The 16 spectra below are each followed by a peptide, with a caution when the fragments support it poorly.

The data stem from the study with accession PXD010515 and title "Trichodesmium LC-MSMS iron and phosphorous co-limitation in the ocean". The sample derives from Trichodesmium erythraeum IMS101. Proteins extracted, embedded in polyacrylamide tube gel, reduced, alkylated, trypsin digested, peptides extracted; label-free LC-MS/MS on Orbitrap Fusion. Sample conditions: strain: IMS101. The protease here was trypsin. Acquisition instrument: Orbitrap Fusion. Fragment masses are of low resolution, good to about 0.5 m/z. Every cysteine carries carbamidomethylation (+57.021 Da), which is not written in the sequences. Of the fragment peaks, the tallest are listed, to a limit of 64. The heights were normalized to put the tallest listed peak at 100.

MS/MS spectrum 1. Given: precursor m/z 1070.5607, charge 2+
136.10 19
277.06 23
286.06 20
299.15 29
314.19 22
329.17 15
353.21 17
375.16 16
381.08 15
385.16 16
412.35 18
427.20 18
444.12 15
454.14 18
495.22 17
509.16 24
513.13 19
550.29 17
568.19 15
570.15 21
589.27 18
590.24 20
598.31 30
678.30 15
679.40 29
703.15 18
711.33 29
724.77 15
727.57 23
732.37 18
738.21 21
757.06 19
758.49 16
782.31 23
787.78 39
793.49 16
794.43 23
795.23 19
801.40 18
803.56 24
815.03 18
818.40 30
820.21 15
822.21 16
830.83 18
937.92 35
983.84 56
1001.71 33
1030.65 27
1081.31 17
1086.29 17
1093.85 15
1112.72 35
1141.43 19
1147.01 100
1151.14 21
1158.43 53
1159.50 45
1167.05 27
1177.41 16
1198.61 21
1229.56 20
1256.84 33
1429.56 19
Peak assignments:
1158.43 → y10
1159.50 → y10 iso1
818.40 → y7
299.15 → b3
711.33 → b7
1229.56 → y11
1141.43 → y10-NH3
1429.56 → y13
412.35 → b4
801.40 → y7-NH3
589.27 → y5
329.17 → y3-H2O
Peptide: IGQIAEVLSAPNENDELTVK
How sure: 90%
Modified residues: none
Cleavages seen: 7 of 19
Taxon: Trichodesmium erythraeum

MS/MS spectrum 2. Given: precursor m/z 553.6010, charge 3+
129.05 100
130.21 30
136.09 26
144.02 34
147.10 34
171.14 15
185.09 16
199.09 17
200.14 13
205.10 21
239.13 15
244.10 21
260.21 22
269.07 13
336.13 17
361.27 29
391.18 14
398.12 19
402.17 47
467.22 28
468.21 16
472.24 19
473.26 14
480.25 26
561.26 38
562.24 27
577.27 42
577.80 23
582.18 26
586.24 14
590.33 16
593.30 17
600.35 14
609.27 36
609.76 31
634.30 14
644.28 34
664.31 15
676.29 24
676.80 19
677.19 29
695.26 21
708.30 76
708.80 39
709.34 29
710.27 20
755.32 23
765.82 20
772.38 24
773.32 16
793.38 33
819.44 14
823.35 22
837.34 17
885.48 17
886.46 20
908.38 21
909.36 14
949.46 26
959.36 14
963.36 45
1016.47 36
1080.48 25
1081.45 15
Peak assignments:
129.05 → b2
708.30 → y6
708.80 → y12 2+
561.26 → y5
609.27 → y10 2+
147.10 → y1
361.27 → y3
949.46 → y8
1080.48 → y9
260.21 → y2
823.35 → b8
244.10 → b3
765.82 → y13 2+
472.24 → y4-H2O
1081.45 → y9 iso1
Peptide: GADPTHMIQM(+15.99)AETLK
How sure: 99%
Modified residues: oxidation on M10
Cleavages seen: 11 of 14
Taxon: Trichodesmium erythraeum

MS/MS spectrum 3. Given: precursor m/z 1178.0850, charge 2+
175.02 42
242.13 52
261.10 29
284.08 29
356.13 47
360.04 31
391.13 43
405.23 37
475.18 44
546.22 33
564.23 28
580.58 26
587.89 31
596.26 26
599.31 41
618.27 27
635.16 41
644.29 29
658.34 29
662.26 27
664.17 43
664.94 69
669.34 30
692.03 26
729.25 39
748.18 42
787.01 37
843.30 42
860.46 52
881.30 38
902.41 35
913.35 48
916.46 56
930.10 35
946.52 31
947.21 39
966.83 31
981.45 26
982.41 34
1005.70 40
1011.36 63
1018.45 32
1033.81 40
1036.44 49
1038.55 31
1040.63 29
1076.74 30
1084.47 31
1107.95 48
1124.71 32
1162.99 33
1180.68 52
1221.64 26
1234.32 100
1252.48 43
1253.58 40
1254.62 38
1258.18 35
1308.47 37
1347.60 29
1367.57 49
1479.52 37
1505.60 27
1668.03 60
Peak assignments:
1011.36 → y17 2+
1252.48 → y10
175.02 → y1
748.18 → b7
635.16 → b6
1253.58 → y10 iso1
1479.52 → y12
546.22 → y4-H2O or b5-H2O
1040.63 → y8
564.23 → y4 or b5
Peptide: ADFTEALQLNPDEAIYFNKR
How sure: 90%
Modified residues: none
Cleavages seen: 7 of 19
Taxon: Trichodesmium erythraeum

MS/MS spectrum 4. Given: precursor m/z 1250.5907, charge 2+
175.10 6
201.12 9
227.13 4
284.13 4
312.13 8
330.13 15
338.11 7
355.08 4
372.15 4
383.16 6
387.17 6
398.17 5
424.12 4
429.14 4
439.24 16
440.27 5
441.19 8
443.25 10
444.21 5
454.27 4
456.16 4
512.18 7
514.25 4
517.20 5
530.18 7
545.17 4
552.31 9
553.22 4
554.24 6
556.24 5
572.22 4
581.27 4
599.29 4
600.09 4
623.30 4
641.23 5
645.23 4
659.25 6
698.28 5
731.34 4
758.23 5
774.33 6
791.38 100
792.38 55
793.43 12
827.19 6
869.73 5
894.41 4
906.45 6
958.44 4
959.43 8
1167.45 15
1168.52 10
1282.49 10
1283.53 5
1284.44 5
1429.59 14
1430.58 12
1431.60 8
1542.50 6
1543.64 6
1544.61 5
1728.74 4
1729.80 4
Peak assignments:
791.38 → y7
792.38 → y7 iso1
439.24 → y3
1167.45 → y10
1429.59 → y12
1430.58 → y12 iso1
1168.52 → y10 iso1
443.25 → b4
1282.49 → y11
201.12 → b2
552.31 → y4
338.11 → y2
906.45 → y8
774.33 → y7-NH3
175.10 → y1
554.24 → b5-H2O
1283.53 → y11 iso1
440.27 → y3 iso1
623.30 → y5
572.22 → b5
958.44 → b8
1728.74 → y14
1729.80 → y14 iso1
553.22 → y4 iso1
Peptide: LSLEEAEWLFDCTDPAAITYR
How sure: 99%
Modified residues: only the fixed ones
Cleavages seen: 15 of 20
Taxon: Trichodesmium erythraeum

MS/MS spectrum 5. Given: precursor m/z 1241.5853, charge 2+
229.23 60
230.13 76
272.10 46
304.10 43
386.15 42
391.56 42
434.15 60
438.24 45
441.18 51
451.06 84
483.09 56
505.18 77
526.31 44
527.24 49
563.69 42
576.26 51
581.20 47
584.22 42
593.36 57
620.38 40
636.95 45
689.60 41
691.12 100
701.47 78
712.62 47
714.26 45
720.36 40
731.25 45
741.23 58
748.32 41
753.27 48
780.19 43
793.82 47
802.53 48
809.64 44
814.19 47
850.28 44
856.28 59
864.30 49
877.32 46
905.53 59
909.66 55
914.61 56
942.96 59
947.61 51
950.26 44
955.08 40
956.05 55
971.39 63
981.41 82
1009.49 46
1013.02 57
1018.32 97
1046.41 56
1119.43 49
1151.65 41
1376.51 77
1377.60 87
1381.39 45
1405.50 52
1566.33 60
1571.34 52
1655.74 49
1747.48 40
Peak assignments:
451.06 → y3
230.13 → b2
593.36 → y5
714.26 → b6
304.10 → y2
Peptide: TQEQLNNTIGSLNNSGAM(+15.99)AAFER
How sure: 90%
Modified residues: oxidation on M18
Cleavages seen: 5 of 22
Taxon: Trichodesmium erythraeum

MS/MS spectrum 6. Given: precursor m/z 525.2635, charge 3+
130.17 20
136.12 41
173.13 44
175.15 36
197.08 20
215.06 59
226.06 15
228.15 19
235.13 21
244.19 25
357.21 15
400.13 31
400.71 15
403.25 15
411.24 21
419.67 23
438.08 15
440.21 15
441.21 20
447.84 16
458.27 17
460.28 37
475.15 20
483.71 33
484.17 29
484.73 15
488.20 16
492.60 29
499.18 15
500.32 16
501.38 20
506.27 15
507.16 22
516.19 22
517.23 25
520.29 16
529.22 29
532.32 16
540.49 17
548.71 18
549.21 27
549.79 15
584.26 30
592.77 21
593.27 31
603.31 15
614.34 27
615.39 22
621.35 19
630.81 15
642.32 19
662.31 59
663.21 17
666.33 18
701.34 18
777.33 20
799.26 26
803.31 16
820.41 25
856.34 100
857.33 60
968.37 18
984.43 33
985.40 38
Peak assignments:
856.34 → y7
857.33 → y7 iso1
662.31 → y5
215.06 → a2
460.28 → y3
175.15 → y1
984.43 → y8
400.13 → y6 2+
593.27 → y10 2+
666.33 → y11 2+
663.21 → y5 iso1
447.84 → b8-H2O 2+
500.32 → b9 2+
Peptide: ELFSIQGHSDWVR
How sure: 99%
Modified residues: none
Cleavages seen: 9 of 12
Taxon: Trichodesmium erythraeum

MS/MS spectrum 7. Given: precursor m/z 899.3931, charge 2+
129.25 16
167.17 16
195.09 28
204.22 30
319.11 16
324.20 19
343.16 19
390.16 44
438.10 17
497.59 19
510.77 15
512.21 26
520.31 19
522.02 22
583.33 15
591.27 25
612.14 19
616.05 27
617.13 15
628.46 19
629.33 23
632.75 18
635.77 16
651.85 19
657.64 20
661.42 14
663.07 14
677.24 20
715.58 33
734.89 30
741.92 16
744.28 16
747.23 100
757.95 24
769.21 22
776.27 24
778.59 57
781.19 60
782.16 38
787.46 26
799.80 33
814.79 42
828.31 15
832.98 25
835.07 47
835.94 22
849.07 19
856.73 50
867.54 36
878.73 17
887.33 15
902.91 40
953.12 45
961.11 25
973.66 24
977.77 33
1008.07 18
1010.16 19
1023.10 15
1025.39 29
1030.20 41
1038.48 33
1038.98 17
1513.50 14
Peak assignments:
390.16 → y4
1038.48 → y10
204.22 → y2
195.09 → b2
512.21 → b5-H2O
776.27 → y8
629.33 → b6
324.20 → b3-H2O
129.25 → y1-H2O
167.17 → a2
319.11 → y3
Peptide: HGFTSVMM(+15.99)DGSLEADGK
How sure: 75%
Other possibilities: HGFTSVM(+15.99)MDGSLEADGK [25%]
Taxon: Trichodesmium erythraeum

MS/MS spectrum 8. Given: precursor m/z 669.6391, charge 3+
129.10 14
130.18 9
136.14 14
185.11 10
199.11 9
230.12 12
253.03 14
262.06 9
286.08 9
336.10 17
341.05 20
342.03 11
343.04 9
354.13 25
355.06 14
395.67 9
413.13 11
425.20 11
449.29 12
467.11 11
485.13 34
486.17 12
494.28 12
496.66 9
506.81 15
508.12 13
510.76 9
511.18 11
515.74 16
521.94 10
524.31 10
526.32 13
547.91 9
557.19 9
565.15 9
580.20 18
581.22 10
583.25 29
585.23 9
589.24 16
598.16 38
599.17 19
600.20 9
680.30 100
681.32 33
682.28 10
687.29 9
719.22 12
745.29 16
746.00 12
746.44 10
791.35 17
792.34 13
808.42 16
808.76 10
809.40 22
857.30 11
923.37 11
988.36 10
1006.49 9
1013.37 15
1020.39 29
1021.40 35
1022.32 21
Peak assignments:
680.30 → y6
598.16 → b5
485.13 → b4
681.32 → y6 iso1
583.25 → y5
1020.39 → y9
354.13 → b3
599.17 → b5 iso1
580.20 → b5-H2O
336.10 → b3-H2O
791.35 → y7-NH3
745.29 → b6
808.42 → y7
136.14 → imm. Y
253.03 → b2
526.32 → y4
494.28 → b8 2+
486.17 → b4 iso1
425.20 → y3
467.11 → b4-H2O
923.37 → y8
511.18 → y9 2+
262.06 → y2
Peptide: DHTMIFNQPDQPGTYSR
How sure: 99%
Modified residues: none
Cleavages seen: 13 of 16
Taxon: Trichodesmium erythraeum

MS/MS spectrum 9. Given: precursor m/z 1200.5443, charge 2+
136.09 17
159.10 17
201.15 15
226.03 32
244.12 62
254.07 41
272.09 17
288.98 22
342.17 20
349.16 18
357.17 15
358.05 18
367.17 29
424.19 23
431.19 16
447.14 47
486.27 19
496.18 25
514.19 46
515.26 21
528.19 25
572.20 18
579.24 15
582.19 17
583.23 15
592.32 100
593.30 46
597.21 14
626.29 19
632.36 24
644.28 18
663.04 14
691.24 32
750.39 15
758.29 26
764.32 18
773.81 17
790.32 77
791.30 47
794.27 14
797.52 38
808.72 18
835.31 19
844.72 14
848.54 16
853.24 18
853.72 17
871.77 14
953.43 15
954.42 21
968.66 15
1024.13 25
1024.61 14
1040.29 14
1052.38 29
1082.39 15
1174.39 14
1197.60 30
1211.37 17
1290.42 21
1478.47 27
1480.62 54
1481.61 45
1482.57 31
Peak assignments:
592.32 → y5
790.32 → y7
244.12 → b2
1480.62 → y12
593.30 → y5 iso1
1481.61 → y12 iso1
226.03 → b2-H2O
1197.60 → y10
367.17 → y3
486.27 → b4-H2O
349.16 → y3-H2O
136.09 → imm. Y
159.10 → imm. W
1082.39 → y9
953.43 → y8
Peptide: GWYPSSLEPWDEYPTPQGYK
How sure: 90%
Modified residues: none
Cleavages seen: 8 of 19
Taxon: Trichodesmium erythraeum

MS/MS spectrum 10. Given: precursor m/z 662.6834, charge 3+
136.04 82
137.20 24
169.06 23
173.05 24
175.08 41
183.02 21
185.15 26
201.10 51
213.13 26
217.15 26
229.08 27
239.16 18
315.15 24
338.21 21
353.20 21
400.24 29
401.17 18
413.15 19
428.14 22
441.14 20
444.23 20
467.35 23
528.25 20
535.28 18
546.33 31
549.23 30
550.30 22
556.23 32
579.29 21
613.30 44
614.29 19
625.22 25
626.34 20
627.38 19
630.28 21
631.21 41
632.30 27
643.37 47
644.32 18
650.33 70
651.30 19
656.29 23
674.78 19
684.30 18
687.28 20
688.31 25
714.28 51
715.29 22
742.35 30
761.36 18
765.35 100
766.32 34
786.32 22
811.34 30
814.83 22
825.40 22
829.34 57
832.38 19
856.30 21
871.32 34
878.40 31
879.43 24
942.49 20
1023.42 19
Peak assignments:
136.04 → imm. Y
829.34 → y7
714.28 → y6
613.30 → y5
175.08 → y1
556.23 → y4
742.35 → b15-H2O 2+ or y13-H2O 2+
811.34 → y7-H2O
185.15 → a2
213.13 → b2
715.29 → y6 iso1
825.40 → b16 2+
338.21 → y2
579.29 → b11 2+
687.28 → b13 2+
942.49 → y8
614.29 → y5 iso1
Peptide: LVGQSLGLLYLDTGAM(+15.99)YR
How sure: 90%
Modified residues: oxidation on M16
Cleavages seen: 8 of 17
Taxon: Trichodesmium erythraeum

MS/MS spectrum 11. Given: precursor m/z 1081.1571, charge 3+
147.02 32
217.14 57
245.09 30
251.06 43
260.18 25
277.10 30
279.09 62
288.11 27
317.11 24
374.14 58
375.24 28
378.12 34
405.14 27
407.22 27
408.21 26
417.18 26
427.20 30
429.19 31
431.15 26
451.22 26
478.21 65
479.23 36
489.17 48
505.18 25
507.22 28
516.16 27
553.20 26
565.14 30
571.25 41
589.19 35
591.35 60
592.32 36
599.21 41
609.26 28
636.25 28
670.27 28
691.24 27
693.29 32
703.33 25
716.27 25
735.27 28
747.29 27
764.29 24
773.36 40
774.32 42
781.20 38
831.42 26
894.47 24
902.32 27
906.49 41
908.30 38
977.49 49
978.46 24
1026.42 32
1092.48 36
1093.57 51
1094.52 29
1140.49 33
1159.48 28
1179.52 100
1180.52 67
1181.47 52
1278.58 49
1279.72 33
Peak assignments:
1179.52 → y11
1180.52 → y11 iso1
478.21 → y4
279.09 → b2
591.35 → y5
977.49 → y9
1278.58 → y12
489.17 → b4-H2O or y9 2+
251.06 → a2
906.49 → y8
1092.48 → y10
378.12 → b3
1140.49 → b10
1279.72 → y12 iso1
147.02 → y1
1026.42 → b9
693.29 → b6
636.25 → b5
1159.48 → b21-H2O 2+
507.22 → b4
407.22 → y3
260.18 → y2
978.46 → y9 iso1
Peptide: MFVEEGFADNYGDDPFEVSDADTVLAFLK
How sure: 99%
Modified residues: none
Cleavages seen: 17 of 28
Taxon: Trichodesmium erythraeum

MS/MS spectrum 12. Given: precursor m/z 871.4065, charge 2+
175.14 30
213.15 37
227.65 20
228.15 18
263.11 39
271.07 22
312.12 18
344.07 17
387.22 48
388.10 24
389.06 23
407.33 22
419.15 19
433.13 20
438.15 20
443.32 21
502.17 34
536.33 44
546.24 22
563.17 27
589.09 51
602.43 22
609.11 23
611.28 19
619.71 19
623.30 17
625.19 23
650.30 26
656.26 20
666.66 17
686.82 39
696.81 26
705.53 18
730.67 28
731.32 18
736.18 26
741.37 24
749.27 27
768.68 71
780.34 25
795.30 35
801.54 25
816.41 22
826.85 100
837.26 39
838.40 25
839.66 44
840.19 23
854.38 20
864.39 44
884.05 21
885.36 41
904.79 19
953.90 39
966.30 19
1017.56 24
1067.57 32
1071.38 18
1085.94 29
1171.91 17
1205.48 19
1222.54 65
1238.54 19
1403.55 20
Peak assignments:
1222.54 → y11
387.22 → y3
837.26 → y7
502.17 → y4
175.14 → y1
736.18 → y6
838.40 → y7 iso1
1205.48 → y11-NH3
Peptide: GSM(+15.99)DLGVNDTSFDLVR
How sure: 90%
Modified residues: oxidation on M3
Cleavages seen: 6 of 15
Taxon: Trichodesmium erythraeum

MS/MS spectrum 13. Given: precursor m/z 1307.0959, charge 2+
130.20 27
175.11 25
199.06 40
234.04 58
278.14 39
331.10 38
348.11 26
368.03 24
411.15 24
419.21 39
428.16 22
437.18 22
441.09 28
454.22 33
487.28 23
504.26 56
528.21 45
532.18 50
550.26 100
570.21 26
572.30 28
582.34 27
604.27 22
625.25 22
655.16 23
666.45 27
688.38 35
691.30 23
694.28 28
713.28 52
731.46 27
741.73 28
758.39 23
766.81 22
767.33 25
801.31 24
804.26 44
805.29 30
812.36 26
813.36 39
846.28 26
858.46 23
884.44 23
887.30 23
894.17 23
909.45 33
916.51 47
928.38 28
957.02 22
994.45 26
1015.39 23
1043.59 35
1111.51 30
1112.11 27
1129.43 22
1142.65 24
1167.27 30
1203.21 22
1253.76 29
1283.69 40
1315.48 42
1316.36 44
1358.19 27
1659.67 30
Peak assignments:
550.26 → b5
234.04 → y2
713.28 → b6
532.18 → b5-H2O
1316.36 → b11 iso1
1315.48 → b11
419.21 → b4-H2O
331.10 → y3-NH3
1111.51 → b10-H2O
348.11 → y3
812.36 → b7
887.30 → b15 2+
437.18 → b4
1129.43 → b10
Peptide: ELGHIYVTTDWMPTELESYNSQ
How sure: 90%
Modified residues: none
Cleavages seen: 9 of 21
Taxon: Trichodesmium erythraeum

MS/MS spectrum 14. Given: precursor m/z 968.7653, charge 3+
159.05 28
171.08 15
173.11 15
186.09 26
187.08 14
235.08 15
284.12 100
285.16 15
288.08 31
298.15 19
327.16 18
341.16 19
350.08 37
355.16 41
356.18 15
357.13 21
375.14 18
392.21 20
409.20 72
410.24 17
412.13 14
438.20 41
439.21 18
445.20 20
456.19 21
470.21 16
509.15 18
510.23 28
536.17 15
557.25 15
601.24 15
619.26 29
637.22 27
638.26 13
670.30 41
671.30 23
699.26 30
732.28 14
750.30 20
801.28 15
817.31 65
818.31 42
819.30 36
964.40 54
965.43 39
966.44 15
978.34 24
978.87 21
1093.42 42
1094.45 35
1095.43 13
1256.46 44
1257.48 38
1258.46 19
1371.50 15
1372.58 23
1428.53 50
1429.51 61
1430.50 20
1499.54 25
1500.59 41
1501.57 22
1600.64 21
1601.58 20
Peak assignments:
409.20 → y3
817.31 → y6
964.40 → y7
1428.53 → y11
1256.46 → y9
1093.42 → y8
818.31 → y6 iso1
670.30 → y5
965.43 → y7 iso1
1257.48 → y9 iso1
1094.45 → y8 iso1
288.08 → b3
619.26 → b6-H2O
159.05 → b2
510.23 → y4
637.22 → b6
1499.54 → y12
978.34 → y17 2+
671.30 → y5 iso1
357.13 → b4-H2O
1600.64 → y13
392.21 → y3-NH3
750.30 → b7
1601.58 → y13 iso1
375.14 → b4
410.24 → y3 iso1
1371.50 → y10
801.28 → y13 2+
732.28 → b7-H2O
638.26 → b6 iso1
Peptide: TGESFDISIPADATAGDYEFFCTPHR
How sure: 99%
Modified residues: only the fixed ones
Cleavages seen: 17 of 25
Taxon: Trichodesmium erythraeum

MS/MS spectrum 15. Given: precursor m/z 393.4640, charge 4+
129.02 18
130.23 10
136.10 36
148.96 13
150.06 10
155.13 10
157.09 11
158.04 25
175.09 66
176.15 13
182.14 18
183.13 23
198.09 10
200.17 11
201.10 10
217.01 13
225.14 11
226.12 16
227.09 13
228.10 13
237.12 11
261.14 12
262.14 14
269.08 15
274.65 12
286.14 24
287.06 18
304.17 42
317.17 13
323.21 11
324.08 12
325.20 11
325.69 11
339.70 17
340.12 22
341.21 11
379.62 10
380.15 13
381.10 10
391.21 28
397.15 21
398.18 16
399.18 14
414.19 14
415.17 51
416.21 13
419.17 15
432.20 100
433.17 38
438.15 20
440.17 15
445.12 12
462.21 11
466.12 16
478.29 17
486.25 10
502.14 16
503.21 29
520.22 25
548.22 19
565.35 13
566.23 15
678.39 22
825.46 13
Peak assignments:
432.20 → y3
175.09 → y1
415.17 → y3-NH3
304.17 → y2
433.17 → y3 iso1
503.21 → y4
158.04 → y1-NH3
286.14 → y2-H2O
678.39 → b6
478.29 → b4
339.70 → b6 2+
414.19 → y3-H2O
416.21 → y3-NH3 iso1
565.35 → b5
825.46 → b7
225.14 → b2-NH3
157.09 → y1-H2O
323.21 → b3-H2O
486.25 → y4-NH3
Peptide: KLVHSLFNEAQER
How sure: 99%
Modified residues: none
Cleavages seen: 8 of 12
Taxon: Trichodesmium erythraeum

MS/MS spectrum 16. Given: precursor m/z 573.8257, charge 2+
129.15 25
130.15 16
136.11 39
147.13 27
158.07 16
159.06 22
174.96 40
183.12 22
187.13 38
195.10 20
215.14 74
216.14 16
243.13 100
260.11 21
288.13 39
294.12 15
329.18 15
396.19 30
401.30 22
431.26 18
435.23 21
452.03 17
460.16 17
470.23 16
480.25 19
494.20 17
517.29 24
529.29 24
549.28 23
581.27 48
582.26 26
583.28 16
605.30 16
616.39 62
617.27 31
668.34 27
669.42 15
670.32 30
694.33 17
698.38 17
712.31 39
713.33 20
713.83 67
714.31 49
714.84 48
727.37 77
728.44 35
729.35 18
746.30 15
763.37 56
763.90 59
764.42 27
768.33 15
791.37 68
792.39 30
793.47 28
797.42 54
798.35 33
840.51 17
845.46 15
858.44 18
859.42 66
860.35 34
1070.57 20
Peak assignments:
243.13 → b2
215.14 → a2
791.37 → y7
581.27 → y5
396.19 → y7 2+
792.39 → y7 iso1
147.13 → y1
129.15 → y1-H2O
517.29 → y9 2+
435.23 → b4-H2O
694.33 → y6
494.20 → y4
294.12 → y2
Peptide: LELPISSLM(+15.99)K
How sure: 99%
Modified residues: oxidation on M9
Cleavages seen: 8 of 9
Taxon: Trichodesmium erythraeum